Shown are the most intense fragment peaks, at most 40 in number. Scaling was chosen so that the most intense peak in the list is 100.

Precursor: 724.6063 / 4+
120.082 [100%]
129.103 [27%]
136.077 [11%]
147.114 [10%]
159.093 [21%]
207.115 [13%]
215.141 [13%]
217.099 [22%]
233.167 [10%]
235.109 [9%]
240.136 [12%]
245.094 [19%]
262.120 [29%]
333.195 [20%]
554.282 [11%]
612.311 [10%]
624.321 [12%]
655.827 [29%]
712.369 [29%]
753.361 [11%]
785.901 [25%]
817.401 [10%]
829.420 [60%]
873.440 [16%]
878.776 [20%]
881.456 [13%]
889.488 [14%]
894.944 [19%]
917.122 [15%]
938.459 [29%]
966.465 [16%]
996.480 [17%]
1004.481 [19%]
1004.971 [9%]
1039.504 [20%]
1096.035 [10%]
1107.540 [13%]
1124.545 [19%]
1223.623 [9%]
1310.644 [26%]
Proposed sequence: FNSVEKIAMSMSFLSVQDKEAGYWK
Est. probability: 0.99
Close rivals: -
Modifications: none
Mass error: -0.8 ppm
Explained intensity: 85%
Backbone bonds with an ion: 18 of 24
Taxon: Homo sapiens
Precursor neutral mass: 2894.396 Da
Stretches of unproven order: F1-N2, S3-K6, A21-Y23
Fragment assignments:
147.114: y1
333.195: y2
624.321: y5
753.361: y6
881.456: y7
996.480: y8
1124.545: y9
1223.623: y10
612.311: y10^2
1310.644: y11
655.827: y11^2
712.369: y12^2
785.901: y13^2
829.420: y14^2
894.944: y15^2
938.459: y16^2
1039.504: y18^2
1096.035: y19^2
878.776: y23^3
262.120: b2
889.488: b8
554.282: b10^2
917.122: b24^3
129.103: y1-H2O
245.094: b2-NH3
207.115: internal SF-CO
217.099: internal SF-H2O
235.109: internal SF
120.082: immonium F
136.077: immonium Y
159.093: immonium W

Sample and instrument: Sample organism: Homo sapiens. Protease: trypsin. Precursor fragmentation: HCD.